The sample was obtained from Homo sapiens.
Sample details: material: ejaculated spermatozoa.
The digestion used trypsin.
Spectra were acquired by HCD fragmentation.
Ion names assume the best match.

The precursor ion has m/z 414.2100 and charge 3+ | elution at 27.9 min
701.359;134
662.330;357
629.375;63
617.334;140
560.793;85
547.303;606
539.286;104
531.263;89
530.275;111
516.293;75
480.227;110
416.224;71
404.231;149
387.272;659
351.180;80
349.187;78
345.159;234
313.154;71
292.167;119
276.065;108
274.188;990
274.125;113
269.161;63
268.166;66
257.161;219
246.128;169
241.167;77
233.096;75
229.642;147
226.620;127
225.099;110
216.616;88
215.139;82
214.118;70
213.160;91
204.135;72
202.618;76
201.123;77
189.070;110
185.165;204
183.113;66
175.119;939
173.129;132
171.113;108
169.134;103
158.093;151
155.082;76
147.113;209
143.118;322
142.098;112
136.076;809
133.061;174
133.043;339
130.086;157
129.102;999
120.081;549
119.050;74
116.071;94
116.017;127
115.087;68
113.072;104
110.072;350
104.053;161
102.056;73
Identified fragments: y1 at 175.119, y2 at 274.188, y3 at 387.272, y4 at 547.303, y5 at 662.330, y9^2 at 539.286, b2 at 292.167, b3 at 349.187, b4 at 480.227, y1-NH3 at 158.093, y2-NH3 at 257.161, y4-NH3 at 530.275, int LV-CO at 185.165, int GM at 189.070, int LV at 213.160, int DC[Carbamidomethyl] at 276.065, immonium M at 104.053, immonium C(cam) at 133.043, immonium Y at 136.076
Hits:
#1 YKGMVDC[Carbamidomethyl]LVR, 99%
Chemical formula: C53H89N15O15S2
Calculated mass: 1239.6104 Da
Precursor error: -1.8 ppm
Backbone bonds with an ion: 9 of 9
Protein's organism: Homo sapiens